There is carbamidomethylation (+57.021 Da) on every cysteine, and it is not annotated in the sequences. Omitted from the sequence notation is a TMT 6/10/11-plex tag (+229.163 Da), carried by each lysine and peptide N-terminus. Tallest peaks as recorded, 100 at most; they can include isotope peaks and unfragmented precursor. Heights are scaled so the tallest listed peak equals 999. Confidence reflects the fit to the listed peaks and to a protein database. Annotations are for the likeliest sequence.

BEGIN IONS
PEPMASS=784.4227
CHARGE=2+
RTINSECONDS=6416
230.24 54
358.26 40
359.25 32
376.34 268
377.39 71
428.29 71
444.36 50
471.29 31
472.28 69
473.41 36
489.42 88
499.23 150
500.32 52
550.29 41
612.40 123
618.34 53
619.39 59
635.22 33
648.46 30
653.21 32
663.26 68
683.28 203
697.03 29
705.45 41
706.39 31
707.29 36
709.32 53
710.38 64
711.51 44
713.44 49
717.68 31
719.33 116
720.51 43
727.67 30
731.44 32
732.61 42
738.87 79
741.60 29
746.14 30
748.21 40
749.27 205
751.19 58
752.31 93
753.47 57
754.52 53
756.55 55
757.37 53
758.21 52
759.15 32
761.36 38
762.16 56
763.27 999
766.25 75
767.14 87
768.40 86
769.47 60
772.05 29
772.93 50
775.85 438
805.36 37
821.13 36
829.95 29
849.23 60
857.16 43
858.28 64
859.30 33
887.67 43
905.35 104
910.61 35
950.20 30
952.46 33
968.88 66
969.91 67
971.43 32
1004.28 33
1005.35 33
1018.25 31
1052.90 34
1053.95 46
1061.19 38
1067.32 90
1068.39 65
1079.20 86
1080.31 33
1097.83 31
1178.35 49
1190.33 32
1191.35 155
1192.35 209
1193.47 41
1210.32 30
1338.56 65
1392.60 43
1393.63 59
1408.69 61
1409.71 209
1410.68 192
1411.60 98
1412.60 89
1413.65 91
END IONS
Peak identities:
y1 +K 376.34
y2 +L 489.42
y3 +E 618.34
y4 +T 719.33
y5 +W 905.35
b3 +CCL 663.26
b4 +W 849.23
b5 +T 950.20
b6 +E 1079.20
b7 +L 1192.35
y2-H2O 471.29
y2-NH3 472.28
a3 635.22
y1 M+1 377.39
y4 M+1 720.51
b6 M+1 1080.31
b7 M+1 1193.47
Top candidate: CCLWTELK, very strong
Mods: only the fixed ones | Chemical formula: C64[13C]8H116N14[15N]2O18S2 | Calculated mass: 1566.8304 Da | Mass error: +0.3 ppm | Protein match: HAUS augmin-like complex subunit 5 (HAUS5, O94927) | Residues: 349-356 | Neutral mass: 1566.831 Da | Order not shown by the fragments: C1-L3

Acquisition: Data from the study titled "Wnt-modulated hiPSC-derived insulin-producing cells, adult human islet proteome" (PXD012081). Derived from Homo sapiens. Sample conditions: run type: fraction series; material: hiPSC-derived pancreatic endocrine cells and adult pancreatic islets (mixed in TMT pool); extract: basic pH reversed-phase peptide fraction. The protein sample was treated with trypsin for digestion. Instrument: Orbitrap Fusion; fragmentation: CID. MS2 resolution: low (0.5 m/z tolerance).